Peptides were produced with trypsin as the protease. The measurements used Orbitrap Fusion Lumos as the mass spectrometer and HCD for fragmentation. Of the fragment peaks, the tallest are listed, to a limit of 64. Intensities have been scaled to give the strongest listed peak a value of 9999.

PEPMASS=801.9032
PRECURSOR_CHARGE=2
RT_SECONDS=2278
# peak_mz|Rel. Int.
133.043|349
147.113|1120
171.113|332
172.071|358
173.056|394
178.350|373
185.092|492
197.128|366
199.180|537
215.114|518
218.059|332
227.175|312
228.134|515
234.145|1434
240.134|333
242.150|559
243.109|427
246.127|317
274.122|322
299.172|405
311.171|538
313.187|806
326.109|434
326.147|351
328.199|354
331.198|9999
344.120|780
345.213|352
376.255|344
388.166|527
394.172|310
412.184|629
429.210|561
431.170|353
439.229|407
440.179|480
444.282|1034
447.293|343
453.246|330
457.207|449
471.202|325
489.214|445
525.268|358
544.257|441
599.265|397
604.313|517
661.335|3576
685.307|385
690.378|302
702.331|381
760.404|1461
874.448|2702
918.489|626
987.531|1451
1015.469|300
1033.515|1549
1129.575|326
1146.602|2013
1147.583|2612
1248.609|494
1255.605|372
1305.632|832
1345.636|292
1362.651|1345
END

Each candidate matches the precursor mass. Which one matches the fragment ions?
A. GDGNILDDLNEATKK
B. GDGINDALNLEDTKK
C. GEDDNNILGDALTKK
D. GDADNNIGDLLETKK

A, namely GDGNILDDLNEATKK. Matching b and y ions: 10 for A, 5 for B, 2 for C and 3 for D.

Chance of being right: 0.99
Peak annotations: [(147.11, "y1+"), (376.26, "y3+"), (447.29, "y4+"), (690.38, "y6+"), (918.49, "y8+"), (1033.52, "y9+"), (1146.60, "y10+"), (173.06, "b2+"), (344.12, "b4+"), (457.21, "b5+"), (1129.58, "y10-NH3+"), (326.11, "b4-H2O+"), (440.18, "b5-NH3+"), (429.21, "a5+")]